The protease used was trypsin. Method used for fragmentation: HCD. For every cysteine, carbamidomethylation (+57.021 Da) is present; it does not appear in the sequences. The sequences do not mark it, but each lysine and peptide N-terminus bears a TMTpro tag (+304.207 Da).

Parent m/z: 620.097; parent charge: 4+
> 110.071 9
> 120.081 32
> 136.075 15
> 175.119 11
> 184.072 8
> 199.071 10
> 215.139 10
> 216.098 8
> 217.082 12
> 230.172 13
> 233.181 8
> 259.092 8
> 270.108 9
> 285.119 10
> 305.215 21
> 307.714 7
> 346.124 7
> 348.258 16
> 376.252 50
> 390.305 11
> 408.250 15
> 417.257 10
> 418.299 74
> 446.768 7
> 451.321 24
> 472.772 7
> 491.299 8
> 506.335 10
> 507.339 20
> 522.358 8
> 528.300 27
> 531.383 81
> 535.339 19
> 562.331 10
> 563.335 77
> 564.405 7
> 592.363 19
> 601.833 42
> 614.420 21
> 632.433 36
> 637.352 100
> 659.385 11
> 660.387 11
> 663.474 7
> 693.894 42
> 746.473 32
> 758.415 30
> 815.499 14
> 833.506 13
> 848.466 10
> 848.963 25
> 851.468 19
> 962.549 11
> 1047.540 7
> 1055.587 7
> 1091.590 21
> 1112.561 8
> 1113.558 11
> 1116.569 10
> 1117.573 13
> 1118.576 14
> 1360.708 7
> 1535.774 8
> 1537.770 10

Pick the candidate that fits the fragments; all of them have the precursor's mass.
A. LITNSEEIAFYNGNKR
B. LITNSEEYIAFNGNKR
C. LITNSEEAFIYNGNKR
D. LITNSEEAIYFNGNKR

A, namely LITNSEEIAFYNGNKR. The matched b and y ions number 15 for A, 11 for B, 13 for C and 12 for D.

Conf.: secure
Fragment ions:
120.081 immonium F
136.075 immonium Y
175.119 y1
199.071 int(SE-H2O)
215.139 int(IT)
216.098 int(TN)
217.082 int(SE)
259.092 int(EE)
305.215 cleaved tag
346.124 int(SEE)
390.305 a1
418.299 b1
446.768 y5++
528.300 y6++
531.383 b2
601.833 y7++
614.420 b3-H2O
632.433 b3
637.352 y8++
693.894 y9++
746.473 b4
758.415 y10++
815.499 b5-H2O
833.506 b5
962.549 b6
1055.587 y6
1091.590 b7